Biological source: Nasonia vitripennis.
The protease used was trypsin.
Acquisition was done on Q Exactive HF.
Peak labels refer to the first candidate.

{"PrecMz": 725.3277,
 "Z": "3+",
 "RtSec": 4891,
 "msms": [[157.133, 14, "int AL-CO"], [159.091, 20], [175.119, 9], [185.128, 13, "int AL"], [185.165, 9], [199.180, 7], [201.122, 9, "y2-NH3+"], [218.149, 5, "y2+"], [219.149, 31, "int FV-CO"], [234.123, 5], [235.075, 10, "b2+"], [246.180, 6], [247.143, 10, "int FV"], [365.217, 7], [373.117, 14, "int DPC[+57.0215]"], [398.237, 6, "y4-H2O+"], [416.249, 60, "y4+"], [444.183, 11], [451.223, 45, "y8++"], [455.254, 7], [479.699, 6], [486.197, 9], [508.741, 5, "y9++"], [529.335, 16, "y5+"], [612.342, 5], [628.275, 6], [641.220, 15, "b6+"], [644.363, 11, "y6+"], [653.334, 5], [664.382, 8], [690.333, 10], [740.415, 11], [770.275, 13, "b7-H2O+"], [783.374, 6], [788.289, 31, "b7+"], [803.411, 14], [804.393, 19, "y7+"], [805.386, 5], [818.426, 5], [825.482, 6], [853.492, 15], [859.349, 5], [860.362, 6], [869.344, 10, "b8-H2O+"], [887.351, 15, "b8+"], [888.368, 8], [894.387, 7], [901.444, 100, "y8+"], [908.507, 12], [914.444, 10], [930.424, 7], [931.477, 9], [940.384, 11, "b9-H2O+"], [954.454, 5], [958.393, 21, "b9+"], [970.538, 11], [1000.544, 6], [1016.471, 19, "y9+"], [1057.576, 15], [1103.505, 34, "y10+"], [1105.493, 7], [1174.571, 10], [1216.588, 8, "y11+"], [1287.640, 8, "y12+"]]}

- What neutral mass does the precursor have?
  Neutral mass: 2172.961 Da; formula: (m/z − 1.00728) × 3.

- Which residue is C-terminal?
  Lysine, i.e. K.

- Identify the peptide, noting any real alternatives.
  M[+15.9949]SSFGDFVALSDPC[+57.0215]DLPTAK, 99%

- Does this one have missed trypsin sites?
  Missed cleavages: none.

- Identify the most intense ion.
  The signal at m/z 901.444 is annotated y8+: the last 8 residues (PCDLPTAK), charge 1+.

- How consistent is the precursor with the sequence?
  The deviation from the calculated m/z of 725.3309 is -4.4 ppm.